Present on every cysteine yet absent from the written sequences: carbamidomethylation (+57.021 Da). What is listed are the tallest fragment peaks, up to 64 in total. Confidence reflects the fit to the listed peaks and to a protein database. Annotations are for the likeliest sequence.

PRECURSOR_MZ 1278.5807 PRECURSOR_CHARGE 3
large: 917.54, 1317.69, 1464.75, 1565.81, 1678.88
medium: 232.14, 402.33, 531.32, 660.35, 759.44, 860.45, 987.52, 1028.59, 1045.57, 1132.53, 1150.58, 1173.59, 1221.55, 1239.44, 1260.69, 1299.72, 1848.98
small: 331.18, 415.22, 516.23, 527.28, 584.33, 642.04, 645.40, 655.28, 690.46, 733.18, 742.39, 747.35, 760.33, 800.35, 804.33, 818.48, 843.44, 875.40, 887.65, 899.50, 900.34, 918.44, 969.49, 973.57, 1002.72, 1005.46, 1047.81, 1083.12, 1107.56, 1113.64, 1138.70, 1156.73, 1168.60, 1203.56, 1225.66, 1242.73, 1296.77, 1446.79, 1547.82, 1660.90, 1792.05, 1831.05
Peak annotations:
| m/z | ion |
|---|---|
| 232.14 | y2 +GR |
| 331.18 | y3 +V |
| 402.33 | y4 +A |
| 531.32 | y5 +E |
| 660.35 | y6 +E |
| 759.44 | y7 +V |
| 860.45 | y8 +T |
| 917.54 | y9 +G |
| 1045.57 | y10 +Q |
| 1173.59 | y11 +Q |
| 1260.69 | y12 +S |
| 1317.69 | y13 +G |
| 1464.75 | y14 +F |
| 1565.81 | y15 +T |
| 1678.88 | y16 +L |
| 1792.05 | y17 +I |
| 1848.98 | y18 +G |
| 415.22 | b4 |
| 516.23 | b5 +T |
| 645.40 | b6 +E |
| 918.44 | b9 +DTG |
| 1005.46 | b10 +S |
| 1168.60 | b11 +Y |
| 1239.44 | b12 +A |
| 899.50 | y9-H2O |
| 1028.59 | y10-NH3 |
| 1242.73 | y12-H2O |
| 1299.72 | y13-H2O |
| 1446.79 | y14-H2O |
| 1547.82 | y15-H2O |
| 1660.90 | y16-H2O |
| 1831.05 | y18-H2O |
| 987.52 | b10-H2O |
| 1150.58 | b11-H2O |
| 1221.55 | b12-H2O or y23++ |
Peptide call: ADLDTEDTGSYAGPDDAQYGILTFGSQQGTVEEAVGR
Match probability: 0.99
Alternatives: none found
Modifications: none
Elemental formula: C162H245N43O65
Precursor error: +0.4 ppm
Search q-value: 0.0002
Order not shown by the fragments: A1-D4, D7-G9, G13-Y19, G36-R37

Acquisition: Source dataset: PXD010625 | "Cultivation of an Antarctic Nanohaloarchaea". Sample conditions: run type: fraction series; organism: Candidatus Nanohaloarchaeum antarcticus with Halorubrum lacusprofundi (enrichment co-culture); material: cells (whole cell protein extract); extract: SDS-PAGE gel slice, in-gel trypsin digest; fraction: gel slice 95-175 kDa. The peptides come from proteins digested with trypsin. Source instrument: Orbitrap Fusion Lumos. Fragment tolerance: 0.5 m/z.